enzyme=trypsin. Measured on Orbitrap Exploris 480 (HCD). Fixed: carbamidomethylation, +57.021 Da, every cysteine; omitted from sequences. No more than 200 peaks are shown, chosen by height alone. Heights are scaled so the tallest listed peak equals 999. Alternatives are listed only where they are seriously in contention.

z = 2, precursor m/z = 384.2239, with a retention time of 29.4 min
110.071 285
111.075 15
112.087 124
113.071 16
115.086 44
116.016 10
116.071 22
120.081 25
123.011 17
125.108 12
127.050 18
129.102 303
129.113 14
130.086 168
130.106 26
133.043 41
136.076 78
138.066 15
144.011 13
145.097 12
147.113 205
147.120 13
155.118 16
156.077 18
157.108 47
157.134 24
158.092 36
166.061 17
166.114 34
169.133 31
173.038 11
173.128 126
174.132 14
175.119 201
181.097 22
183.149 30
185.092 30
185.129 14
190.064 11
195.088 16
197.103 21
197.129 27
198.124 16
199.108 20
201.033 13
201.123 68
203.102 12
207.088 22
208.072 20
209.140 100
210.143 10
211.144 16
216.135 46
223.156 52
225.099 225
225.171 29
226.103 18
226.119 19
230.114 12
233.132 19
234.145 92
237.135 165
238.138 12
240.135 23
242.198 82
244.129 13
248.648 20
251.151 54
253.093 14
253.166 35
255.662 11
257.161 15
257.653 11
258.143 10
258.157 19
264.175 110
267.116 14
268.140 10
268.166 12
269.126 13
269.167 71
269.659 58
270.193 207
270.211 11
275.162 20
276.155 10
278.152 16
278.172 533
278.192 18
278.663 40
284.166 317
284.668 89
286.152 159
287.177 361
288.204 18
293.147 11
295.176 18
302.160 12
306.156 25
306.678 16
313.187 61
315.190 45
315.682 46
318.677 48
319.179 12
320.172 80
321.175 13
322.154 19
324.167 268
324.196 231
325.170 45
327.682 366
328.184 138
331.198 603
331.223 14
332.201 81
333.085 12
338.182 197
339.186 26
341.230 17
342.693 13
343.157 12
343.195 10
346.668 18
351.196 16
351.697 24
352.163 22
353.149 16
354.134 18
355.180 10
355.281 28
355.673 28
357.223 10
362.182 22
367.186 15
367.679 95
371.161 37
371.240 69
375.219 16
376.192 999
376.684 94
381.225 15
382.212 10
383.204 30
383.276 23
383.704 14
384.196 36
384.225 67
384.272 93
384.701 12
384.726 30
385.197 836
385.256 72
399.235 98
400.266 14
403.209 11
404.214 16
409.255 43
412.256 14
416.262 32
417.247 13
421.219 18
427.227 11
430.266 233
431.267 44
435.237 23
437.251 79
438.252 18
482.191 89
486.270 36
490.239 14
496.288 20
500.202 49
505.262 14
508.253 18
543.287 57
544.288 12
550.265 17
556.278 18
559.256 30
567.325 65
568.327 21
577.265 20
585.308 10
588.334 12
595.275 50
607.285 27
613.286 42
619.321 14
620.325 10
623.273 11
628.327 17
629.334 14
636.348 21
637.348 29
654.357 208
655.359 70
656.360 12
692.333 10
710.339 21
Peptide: ISHVPSK (0.99)
Chemical formula: C34H58N10O10
Calculated mass: 766.4337 Da
Error: -0.6 ppm
Share of listed intensity explained: 37%
Bonds covered: 6 of 6
Observed mass: 766.433 Da
Peak annotations: 331.198 y3, 327.682 y6 2+, 284.166 y5 2+, 129.102 y1-H2O, 110.071 imm H, 324.167 internal-SHV, 430.266 y4, 654.357 y6, 147.113 y1, 338.182 b3, 130.086 y1-NH3, 328.184 y6 2+ M+1, 173.128 a2, 234.145 y2, 284.668 y5 2+ M+1, 332.201 y3 M+1, 320.172 b3-H2O, 437.251 b4, 655.359 y6 M+1, 201.123 b2, 384.225 precursor 2+, 567.325 y5, 313.187 y3-H2O, 318.677 y6-H2O 2+, 216.135 y2-H2O, 325.170 internal-SHV M+1, 431.267 y4 M+1, 409.255 a4, 384.726 precursor 2+ M+1, 339.186 b3 M+1, 130.106 y1-H2O M+1, 306.156 internal-SHV-H2O, 568.327 y5 M+1, 636.348 y6-H2O, 275.162 y5-H2O 2+, 421.219 internal-SHVP, 438.252 b4 M+1, 375.219 precursor-H2O 2+, 111.075 imm H M+1, 174.132 a2 M+1, 412.256 y4-H2O, 321.175 b3-H2O M+1, 656.360 y6 M+2, 319.179 y6-H2O 2+ M+1